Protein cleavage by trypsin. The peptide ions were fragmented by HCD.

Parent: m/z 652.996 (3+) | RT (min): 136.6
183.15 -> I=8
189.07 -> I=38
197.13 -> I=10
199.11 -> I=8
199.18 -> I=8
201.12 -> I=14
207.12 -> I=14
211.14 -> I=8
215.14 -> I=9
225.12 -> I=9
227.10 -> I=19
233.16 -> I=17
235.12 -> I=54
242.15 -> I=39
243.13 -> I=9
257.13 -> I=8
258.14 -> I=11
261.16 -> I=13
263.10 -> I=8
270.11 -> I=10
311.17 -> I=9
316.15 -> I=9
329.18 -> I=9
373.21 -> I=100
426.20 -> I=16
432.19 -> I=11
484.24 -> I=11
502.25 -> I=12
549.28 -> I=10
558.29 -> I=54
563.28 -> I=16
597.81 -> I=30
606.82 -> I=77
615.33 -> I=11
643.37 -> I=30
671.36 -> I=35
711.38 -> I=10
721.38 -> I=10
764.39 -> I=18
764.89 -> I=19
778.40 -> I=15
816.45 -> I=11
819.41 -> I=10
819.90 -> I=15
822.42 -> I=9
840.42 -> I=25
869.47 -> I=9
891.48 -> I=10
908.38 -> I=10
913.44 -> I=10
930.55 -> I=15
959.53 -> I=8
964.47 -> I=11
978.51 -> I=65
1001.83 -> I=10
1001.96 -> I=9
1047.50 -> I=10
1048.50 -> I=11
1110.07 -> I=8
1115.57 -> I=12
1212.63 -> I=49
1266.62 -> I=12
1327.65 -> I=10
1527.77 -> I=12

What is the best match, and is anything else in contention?
GMLQSLDPHSIYLEPEK 0.99

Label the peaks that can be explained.
189.07 (b2), 199.11 (int(EP-CO)), 201.12 (int(SL)), 207.12 (int(PH-CO)), 215.14 (int(LE-CO)), 225.12 (int(LE-H2O)), 227.10 (int(EP)), 235.12 (int(PH)), 242.15 (int(LQ)), 243.13 (int(LE)), 258.14 (y2-H2O), 311.17 (int(LQS-H2O)), 316.15 (int(SLD)), 329.18 (int(LQS)), 373.21 (y3), 484.24 (y4-H2O), 502.25 (y4), 549.28 (y9-H2O^2), 558.29 (y9^2), 597.81 (y10-H2O^2), 606.82 (y10^2), 615.33 (y5), 711.38 (int(PHSIYL)), 764.39 (y13^2), 764.89 (y13^2+i), 778.40 (y6), 819.41 (y14-H2O^2), 819.90 (y14-NH3^2), 891.48 (y7), 978.51 (y8), 1115.57 (y9), 1212.63 (y10), 1327.65 (y11), 1527.77 (y13)